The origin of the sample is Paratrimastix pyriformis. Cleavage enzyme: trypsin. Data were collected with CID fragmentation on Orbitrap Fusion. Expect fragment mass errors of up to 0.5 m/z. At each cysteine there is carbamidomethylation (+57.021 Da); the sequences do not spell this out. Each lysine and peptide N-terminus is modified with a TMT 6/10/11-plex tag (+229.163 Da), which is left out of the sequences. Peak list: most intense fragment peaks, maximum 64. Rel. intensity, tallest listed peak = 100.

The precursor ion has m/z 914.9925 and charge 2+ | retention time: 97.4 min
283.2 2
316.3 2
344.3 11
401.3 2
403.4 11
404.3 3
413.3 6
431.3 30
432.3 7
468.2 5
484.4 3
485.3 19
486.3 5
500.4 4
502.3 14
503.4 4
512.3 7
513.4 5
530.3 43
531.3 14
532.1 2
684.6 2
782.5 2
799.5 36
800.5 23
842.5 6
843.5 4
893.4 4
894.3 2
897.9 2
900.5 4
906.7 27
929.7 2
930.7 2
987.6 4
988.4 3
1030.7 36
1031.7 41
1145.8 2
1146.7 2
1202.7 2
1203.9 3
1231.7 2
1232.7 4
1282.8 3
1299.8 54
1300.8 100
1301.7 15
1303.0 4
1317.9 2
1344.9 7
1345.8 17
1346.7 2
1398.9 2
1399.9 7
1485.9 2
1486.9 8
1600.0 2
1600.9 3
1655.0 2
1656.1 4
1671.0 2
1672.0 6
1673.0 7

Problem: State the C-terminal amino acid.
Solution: Arginine (R).

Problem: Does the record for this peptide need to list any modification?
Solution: No.

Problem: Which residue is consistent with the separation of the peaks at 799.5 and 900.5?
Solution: Gap of 101.0 observed, consistent with residue mass 101.0 for threonine (T).

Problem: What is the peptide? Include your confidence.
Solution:
1. NSVPGDTSPFIPGGVR (0.99)

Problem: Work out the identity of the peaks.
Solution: a1 316.3 | b1 344.3 | a2 403.4 | b2-H2O 413.3 | b2 431.3 | b2 13C 432.3 | y5-NH3 468.2 | y5 485.3 | y5 13C 486.3 | a3 502.3 | b3-H2O 512.3 | b3 530.3 | b3 13C 531.3 | b6-NH3 782.5 | b6 799.5 | b6 13C 800.5 | y8 842.5 | y8 13C 843.5 | b7 900.5 | y9 929.7 | b8 987.6 | b8 13C 988.4 | y10 1030.7 | y11 1145.8 | y11 13C 1146.7 | y12 1202.7 | b10 1231.7 | y13-NH3 1282.8 | y13 1299.8 | b11 1344.9

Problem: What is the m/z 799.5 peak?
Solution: The peak at m/z 799.5 is b6: the first 6 residues (NSVPGD), charge 1+.